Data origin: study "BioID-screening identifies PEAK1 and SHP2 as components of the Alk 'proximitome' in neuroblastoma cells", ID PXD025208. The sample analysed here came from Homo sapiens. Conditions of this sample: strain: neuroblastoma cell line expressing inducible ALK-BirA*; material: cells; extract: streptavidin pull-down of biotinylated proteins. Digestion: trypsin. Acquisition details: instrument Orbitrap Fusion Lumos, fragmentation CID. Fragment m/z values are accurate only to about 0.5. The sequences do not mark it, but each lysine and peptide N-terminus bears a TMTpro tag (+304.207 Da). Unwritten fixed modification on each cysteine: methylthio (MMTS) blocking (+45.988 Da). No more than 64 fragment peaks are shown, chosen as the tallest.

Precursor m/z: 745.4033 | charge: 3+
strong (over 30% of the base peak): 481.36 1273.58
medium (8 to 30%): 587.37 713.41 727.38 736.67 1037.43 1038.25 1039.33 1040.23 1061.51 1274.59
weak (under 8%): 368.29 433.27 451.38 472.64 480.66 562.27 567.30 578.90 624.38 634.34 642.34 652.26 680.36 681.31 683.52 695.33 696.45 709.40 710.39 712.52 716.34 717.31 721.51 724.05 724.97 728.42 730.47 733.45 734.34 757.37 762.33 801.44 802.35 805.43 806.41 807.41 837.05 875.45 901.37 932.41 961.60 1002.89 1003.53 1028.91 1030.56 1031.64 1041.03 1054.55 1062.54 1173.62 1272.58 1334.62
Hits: {"QEAELGEPDPEQKR": "confident"}
Modified residues: only the fixed ones
Elemental formula: C83[13C]14H158N22[15N]4O33
Calculated mass: 2233.1836 Da
Intensity explained: 56%
Cleavages seen: 9 of 13
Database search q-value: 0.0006
Protein match: Myosin phosphatase Rho-interacting protein (MPRIP, Q6WCQ1)
Location: 515-528
Taxon: Homo sapiens
Neutral mass: 2233.188 Da
Residues the ladder does not order: G6-E7, P8-D9, P10-E11, Q12-K13
Peak labels: y3^2 = 368.29, y5 = 961.60, y5^2 = 481.36, y7 = 1173.62, y7^2 = 587.37, y10^2 = 736.67, y11^2 = 801.44, y12^2 = 837.05, y13^2 = 901.37, b1 = 433.27, b2 = 562.27, b4 = 762.33, b5 = 875.45, b7 = 1061.51, b9 = 1273.58, b13^2 = 1030.56, b12-H2O^2 = 805.43, a4 = 734.34, b7+i = 1062.54, b9+i = 1274.59